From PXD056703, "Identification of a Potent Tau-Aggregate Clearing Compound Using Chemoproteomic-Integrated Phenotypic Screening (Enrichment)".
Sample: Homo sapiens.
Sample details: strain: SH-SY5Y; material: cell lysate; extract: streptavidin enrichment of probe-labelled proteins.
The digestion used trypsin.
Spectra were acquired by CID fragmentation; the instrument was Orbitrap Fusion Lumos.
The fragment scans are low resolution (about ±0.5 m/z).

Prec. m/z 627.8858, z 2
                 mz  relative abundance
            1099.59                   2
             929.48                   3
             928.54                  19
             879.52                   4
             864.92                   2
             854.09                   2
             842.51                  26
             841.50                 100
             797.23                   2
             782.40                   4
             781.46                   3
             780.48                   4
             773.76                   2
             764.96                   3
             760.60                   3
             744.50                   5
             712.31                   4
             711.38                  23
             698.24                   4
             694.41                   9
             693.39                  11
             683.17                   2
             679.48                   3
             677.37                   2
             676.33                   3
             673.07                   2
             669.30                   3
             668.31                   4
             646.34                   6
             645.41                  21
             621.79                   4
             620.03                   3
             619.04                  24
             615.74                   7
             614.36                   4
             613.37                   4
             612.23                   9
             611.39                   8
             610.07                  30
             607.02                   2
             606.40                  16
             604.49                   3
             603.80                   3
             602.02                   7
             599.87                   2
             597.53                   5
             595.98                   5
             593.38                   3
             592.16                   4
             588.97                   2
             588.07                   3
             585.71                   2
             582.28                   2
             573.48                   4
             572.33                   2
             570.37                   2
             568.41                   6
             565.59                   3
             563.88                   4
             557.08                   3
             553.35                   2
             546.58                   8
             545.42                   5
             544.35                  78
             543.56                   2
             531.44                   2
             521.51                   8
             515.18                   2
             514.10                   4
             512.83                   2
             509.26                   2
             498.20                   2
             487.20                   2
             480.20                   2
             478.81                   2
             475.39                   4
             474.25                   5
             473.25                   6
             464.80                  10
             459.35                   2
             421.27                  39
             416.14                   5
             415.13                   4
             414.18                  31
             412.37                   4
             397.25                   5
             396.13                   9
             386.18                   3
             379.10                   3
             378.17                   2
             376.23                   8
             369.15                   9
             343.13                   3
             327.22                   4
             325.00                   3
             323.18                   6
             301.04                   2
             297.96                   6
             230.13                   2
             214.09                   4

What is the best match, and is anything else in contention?
  VNLSPVTPAK[TMT6plex] (0.99)

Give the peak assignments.
mz,ion
376.23,y1 +K[TMT6plex]
544.35,y3 +PA
645.41,y4 +T
744.50,y5 +V
841.50,y6 +P
421.27,y6++
928.54,y7 +S
464.80,y7++
521.51,y8++ +L
214.09,b2 +VN
327.22,b3 +L
414.18,b4 +S
711.38,b7 +PVT
879.52,b9 +PA
396.13,b4-H2O
693.39,b7-H2O
386.18,a4
619.04,p-H2O++
415.13,b4 13C
545.42,y3 13C
646.34,y4 13C
712.31,b7 13C
842.51,y6 13C
929.48,y7 13C

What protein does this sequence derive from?
Capping protein-inhibiting regulator of actin dynamics (CRACD, Q6ZU35), residues 553 to 562.